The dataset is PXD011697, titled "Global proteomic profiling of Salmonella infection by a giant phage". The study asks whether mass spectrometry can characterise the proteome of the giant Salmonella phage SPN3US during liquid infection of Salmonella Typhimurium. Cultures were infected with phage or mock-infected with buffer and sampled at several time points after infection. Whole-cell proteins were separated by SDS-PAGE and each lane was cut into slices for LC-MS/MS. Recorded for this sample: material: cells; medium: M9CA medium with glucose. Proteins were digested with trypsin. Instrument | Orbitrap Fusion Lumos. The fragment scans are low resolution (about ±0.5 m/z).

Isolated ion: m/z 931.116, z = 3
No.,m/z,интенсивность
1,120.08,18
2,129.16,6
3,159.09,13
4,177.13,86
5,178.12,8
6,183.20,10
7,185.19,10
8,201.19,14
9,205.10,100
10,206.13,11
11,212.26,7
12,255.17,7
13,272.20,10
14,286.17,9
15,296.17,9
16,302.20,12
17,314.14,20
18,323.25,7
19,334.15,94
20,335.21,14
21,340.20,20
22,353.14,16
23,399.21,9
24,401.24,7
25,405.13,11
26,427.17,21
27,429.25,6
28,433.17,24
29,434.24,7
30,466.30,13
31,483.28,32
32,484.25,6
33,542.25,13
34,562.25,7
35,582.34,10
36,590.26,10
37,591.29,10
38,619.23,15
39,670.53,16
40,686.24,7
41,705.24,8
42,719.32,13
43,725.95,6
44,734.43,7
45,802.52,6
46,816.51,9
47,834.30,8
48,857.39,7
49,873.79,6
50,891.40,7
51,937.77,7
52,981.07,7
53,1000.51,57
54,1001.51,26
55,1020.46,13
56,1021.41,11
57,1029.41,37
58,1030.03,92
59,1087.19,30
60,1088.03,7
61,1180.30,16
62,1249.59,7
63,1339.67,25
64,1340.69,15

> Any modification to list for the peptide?
Modifications to report: none.

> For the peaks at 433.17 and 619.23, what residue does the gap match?
That is a gap of 186.06, so it matches tryptophan (W) (residue mass 186.08).

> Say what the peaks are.
y2 at 272.20, y4 at 483.28, y5 at 582.34, y7 at 802.52, y9 at 1000.51, y12 at 1339.67, y12^2 at 670.53, y14^2 at 816.51, y16^2 at 937.77, y17^2 at 981.07, y19^2 at 1087.19, y20^2 at 1180.30, b2 at 205.10, b3 at 334.15, b4 at 433.17, b5 at 619.23, b6 at 734.43, y2-NH3 at 255.17, y4-NH3 at 466.30, y13-H2O^2 at 725.95, y18-H2O^2 at 1020.46, a2 at 177.13, y18^2 or b9-H2O at 1029.41, imm. F at 120.08, imm. W at 159.09, b4 13C at 434.24, y4 13C at 484.25, y9 13C at 1001.51, y12 13C at 1340.69

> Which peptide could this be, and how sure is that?
#1 GFEVWDPSELYEPNKPTGYVPNPR - 99%

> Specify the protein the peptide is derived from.
Putative virion structural protein 26 (SPN3US_0259, G5DF02), residues 14 to 37.

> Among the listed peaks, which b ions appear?
b2, b3, b4, b5 and b6.